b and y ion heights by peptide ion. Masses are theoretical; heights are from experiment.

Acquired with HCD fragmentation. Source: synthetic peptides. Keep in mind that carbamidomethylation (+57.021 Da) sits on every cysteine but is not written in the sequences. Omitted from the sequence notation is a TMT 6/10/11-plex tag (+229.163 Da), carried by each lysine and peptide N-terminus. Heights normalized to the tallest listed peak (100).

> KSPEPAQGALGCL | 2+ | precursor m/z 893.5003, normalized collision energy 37
[
(627.366) 100.00 "b8^2"
(662.885) 68.99 "b9^2"
(598.856) 46.00 "b7^2"
(900.555) 28.00 "b4"
(587.428) 27.00 "b1"
(534.826) 26.00 "b6^2"
(292.133) 22.00 "y2"
(674.460) 18.99 "b2"
(719.427) 13.00 "b10^2"
(1068.645) 8.00 "b6"
(747.938) 7.00 "b11^2"
(349.154) 6.00 "y3"
(1196.704) 5.00 "b7"
(1253.725) 4.00 "b8"
(1324.763) 4.00 "b9"
(462.238) 3.00 "y4"
(886.445) 3.00 "y9"
(997.608) 2.00 "b5"
(771.513) 1.00 "b3"
(827.953) 1.00 "b12^2"
(1112.541) 1.00 "y11"
]

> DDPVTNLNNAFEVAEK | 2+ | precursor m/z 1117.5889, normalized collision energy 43
[
(460.224) 100.00 "b2"
(376.276) 30.00 "y1"
(345.197) 28.00 "b1"
(576.355) 17.00 "y3"
(557.277) 15.00 "b3"
(656.345) 14.00 "b4"
(505.318) 12.00 "y2"
(871.436) 9.00 "b6"
(675.424) 7.00 "y4"
(739.396) 5.00 "y11^2"
(757.393) 4.00 "b5"
(804.466) 4.00 "y5"
(951.535) 3.00 "y6"
(984.520) 3.00 "b7"
(1022.572) 2.00 "y7"
(1212.606) 2.00 "b9"
(1098.563) 1.00 "b8"
(1250.658) 1.00 "y9"
]

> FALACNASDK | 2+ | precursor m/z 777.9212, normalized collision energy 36
[
(376.276) 100.00 "y1"
(448.276) 68.99 "b2"
(561.360) 60.01 "b3"
(377.239) 52.00 "b1"
(994.482) 43.99 "y7"
(1179.567) 42.99 "b9"
(632.397) 37.01 "b4"
(1178.604) 37.01 "y9"
(923.445) 32.01 "y6"
(578.335) 25.00 "y3"
(1107.567) 25.00 "y8"
(906.471) 23.00 "b6"
(763.415) 20.00 "y5"
(977.508) 18.01 "b7"
(649.372) 16.00 "y4"
(792.428) 15.00 "b5"
(491.303) 14.00 "y2"
(1064.540) 10.00 "b8"
]

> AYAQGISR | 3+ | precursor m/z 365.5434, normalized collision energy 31
[
(464.271) 100.00 "b2"
(432.257) 68.99 "y4"
(175.119) 20.00 "y1"
(262.151) 17.00 "y2"
(560.315) 17.00 "y5"
(535.308) 7.00 "b3"
(631.352) 6.00 "y6"
(375.235) 5.00 "y3"
]

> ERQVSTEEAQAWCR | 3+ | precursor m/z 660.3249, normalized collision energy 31
[
(729.873) 100.00 "b11^2"
(594.807) 91.99 "b8^2"
(630.325) 83.98 "b9^2"
(694.354) 83.01 "b10^2"
(530.285) 60.01 "b7^2"
(592.266) 52.00 "y4"
(791.362) 50.00 "y6"
(720.325) 48.00 "y5"
(175.119) 45.00 "y1"
(920.404) 37.01 "y7"
(521.229) 26.00 "y3"
(258.161) 23.00 "b2^2"
(822.913) 23.00 "b12^2"
(415.240) 21.00 "b5^2"
(1049.447) 20.00 "y8"
(322.190) 18.01 "b3^2"
(902.928) 14.00 "b13^2"
(335.150) 13.00 "y2"
(1150.495) 11.00 "y9"
(465.764) 10.00 "b6^2"
(359.213) 9.00 "b1"
(371.724) 7.00 "b4^2"
]

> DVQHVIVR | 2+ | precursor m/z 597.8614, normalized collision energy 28
[
(175.119) 100.00 "y1"
(461.271) 62.01 "b6^2"
(404.729) 60.01 "b5^2"
(345.197) 48.00 "b1"
(1020.604) 48.00 "b7"
(850.526) 47.00 "y7"
(355.195) 38.99 "b4^2"
(510.806) 33.01 "b7^2"
(572.324) 29.00 "b3"
(808.451) 27.00 "b5"
(709.383) 25.00 "b4"
(623.399) 24.00 "y5"
(921.536) 24.00 "b6"
(751.457) 20.00 "y6"
(444.266) 16.00 "b2"
(274.187) 13.00 "y2"
(387.271) 12.00 "y3"
(486.340) 6.00 "y4"
]